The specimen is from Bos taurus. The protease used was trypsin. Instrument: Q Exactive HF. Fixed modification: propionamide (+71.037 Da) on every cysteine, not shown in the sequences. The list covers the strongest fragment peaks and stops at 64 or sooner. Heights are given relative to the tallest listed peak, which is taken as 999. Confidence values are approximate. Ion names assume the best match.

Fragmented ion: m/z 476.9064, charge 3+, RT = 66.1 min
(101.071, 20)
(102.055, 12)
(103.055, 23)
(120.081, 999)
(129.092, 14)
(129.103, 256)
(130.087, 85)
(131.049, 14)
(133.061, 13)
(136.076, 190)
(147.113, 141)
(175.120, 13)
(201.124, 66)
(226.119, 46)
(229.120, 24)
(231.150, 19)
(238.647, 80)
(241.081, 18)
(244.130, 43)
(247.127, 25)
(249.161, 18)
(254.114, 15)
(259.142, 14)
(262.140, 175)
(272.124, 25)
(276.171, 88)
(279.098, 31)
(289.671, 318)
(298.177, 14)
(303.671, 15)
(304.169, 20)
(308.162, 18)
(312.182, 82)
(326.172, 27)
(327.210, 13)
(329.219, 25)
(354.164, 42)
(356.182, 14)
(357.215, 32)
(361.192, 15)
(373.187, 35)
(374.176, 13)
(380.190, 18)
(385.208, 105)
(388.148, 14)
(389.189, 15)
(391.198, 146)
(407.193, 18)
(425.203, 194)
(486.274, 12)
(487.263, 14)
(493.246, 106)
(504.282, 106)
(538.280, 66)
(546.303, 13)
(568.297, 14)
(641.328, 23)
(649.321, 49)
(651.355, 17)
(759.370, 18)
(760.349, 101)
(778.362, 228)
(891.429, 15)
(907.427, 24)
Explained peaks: 147.113 = y1 +K; 262.140 = y2 +D; 425.203 = y3 +Y; 778.362 = y6 +Q[-17.0265]EI; 641.328 = y10 2+; 276.171 = b2 +FK; 391.198 = b3 +D; 504.282 = b4 +I; 651.355 = b5 +F; 891.429 = b7 +Q[-17.0265]E; 129.103 = y1-H2O; 130.087 = y1-NH3; 244.130 = y2-H2O; 407.193 = y3-H2O; 649.321 = y5-H2O; 760.349 = y6-H2O; 907.427 = y7-H2O; 259.142 = b2-NH3; 373.187 = b3-H2O; 374.176 = b3-NH3; 486.274 = b4-H2O; 201.124 = DI-CO internal; 229.120 = DI internal; 241.081 = Q[-17.0265]E internal; 279.098 = YD internal; 354.164 = Q[-17.0265]EI internal; 357.215 = KDI internal; 388.148 = FQ[-17.0265]E internal; 102.055 = immonium E; 120.081 = immonium F; 136.076 = immonium Y
Possible peptides:
1. FKDIFQ[-17.0265]EIYDK, fair, 75%
Observed mass: 1427.697 Da